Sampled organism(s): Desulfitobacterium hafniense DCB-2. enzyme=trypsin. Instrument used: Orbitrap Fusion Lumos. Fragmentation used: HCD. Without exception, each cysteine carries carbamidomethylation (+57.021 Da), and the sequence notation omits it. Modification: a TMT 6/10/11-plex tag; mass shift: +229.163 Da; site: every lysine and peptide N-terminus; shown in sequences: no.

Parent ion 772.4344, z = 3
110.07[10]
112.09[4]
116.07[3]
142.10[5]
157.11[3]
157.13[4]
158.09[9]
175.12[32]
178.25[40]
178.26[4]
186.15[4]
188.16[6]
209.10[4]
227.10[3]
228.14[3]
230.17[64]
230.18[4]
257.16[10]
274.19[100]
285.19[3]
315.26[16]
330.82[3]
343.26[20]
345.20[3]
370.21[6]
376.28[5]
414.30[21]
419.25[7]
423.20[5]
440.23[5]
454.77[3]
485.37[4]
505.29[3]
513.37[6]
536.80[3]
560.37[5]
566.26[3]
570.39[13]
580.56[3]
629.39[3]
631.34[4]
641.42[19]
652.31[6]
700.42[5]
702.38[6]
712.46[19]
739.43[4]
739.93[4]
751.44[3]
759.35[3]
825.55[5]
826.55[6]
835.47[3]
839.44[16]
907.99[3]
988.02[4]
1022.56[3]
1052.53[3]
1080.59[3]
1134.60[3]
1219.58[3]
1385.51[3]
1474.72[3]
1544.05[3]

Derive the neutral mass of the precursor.
The expression (m/z − 1.00728) × 3 evaluates to 2314.281 Da.

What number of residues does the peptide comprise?
20 residues long.

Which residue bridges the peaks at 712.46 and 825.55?
gap=113.09; residue=leucine or isoleucine (L/I); residue mass=113.08

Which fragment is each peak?
H immonium 110.07; R-17 immonium 112.09; y1-18 157.11; y1-17 158.09; y1 175.12; HA internal 209.10; PE internal 227.10; AVG internal 228.14; cleaved tag 230.17; y2-17 257.16; y2 274.19; a1 315.26; b1 343.26; b2 414.30; PEGR internal 440.23; a3 485.37; b3 513.37; b4 570.39; b5 641.42; PEGRPD internal 652.31; b6 712.46; b7 825.55; y7 839.44

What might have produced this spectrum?
* IAVGAAIPEGRPDHAEIDVR (firm)

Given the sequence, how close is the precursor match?
The mass error is +9.4 ppm, as the calculated m/z is 772.4272.

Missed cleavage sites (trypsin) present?
Missed sites: 0.

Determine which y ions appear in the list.
y1, y2 and y7.

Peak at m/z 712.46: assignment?
At m/z 712.46: b6, corresponding to the first 6 residues (IAVGAA), charge 1+.